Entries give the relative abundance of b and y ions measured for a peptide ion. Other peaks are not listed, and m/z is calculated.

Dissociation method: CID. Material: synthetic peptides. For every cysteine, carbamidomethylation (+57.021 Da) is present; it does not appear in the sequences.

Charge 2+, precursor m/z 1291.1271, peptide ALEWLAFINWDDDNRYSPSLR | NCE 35
992.527[100] y8
1107.554[65] y9
1134.545[56] y18++
1222.581[49] y10
831.440[26] b7
944.524[21] b8
722.383[14] y6
684.372[11] b6
1244.646[11] b10
1859.871[11] b15
819.369[9] y13++
472.288[8] y4
1589.727[8] b13
559.320[7] y5
949.445[7] y15++
984.964[7] y16++
1041.506[7] y17++
613.334[5] b5
1199.067[5] y19++
1474.700[5] b12
500.250[4] b4
611.794[4] y10++
878.484[4] y7
1058.567[4] b9
1359.673[4] b11
1637.730[4] y13
875.911[3] y14++
1255.609[3] y20++
1337.608[3] y11
1523.687[3] y12
1055.487[2] b17++
1750.814[2] y14
1968.920[2] y16
762.347[1] y12++
1897.883[1] y15

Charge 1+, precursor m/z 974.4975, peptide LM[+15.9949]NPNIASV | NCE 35
770.387[100] b7
699.349[85] b6
857.419[54] b8
600.335[46] y6
714.378[41] y7
586.265[12] b5
375.170[4] b3
861.413[2] y8
472.222[1] b4
503.282[1] y5

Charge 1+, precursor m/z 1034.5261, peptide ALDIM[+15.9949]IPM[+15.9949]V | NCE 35
673.359[100] b6
560.275[28] b5
362.174[27] y3
917.447[8] b8
622.294[7] y5
475.258[6] y4
413.239[3] b4
735.378[2] y6
770.412[2] b7
850.405[1] y7

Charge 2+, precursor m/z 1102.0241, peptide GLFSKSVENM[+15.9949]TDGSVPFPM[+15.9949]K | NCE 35
635.322[100] y5
1568.726[83] b15
878.444[63] y8
1325.604[59] b12
391.201[38] y3
1812.847[32] b17
1355.597[31] y12
848.451[21] b8
1670.740[21] y15
1484.640[19] y13
734.391[14] y6
1469.658[14] b14
993.471[11] y9
943.437[10] y17++
1241.554[9] y11
533.308[8] b5
620.340[8] b6
962.494[8] b9
1016.971[8] y18++
899.921[7] y16++
1073.513[7] y19++
1583.708[7] y14
538.269[6] y4
955.454[5] b18++
719.409[4] b7
1028.971[4] b19++
1210.577[4] b11
405.213[3] b4
621.281[3] y11++
691.816[3] b13++
821.423[3] y7
835.874[3] y15++
1382.626[3] b13
605.792[2] b11++
735.332[2] b14++
742.823[2] y13++
833.393[2] b16++
1665.779[2] b16
555.268[1] b10++
678.302[1] y12++
784.867[1] b15++
792.358[1] y14++
906.927[1] b17++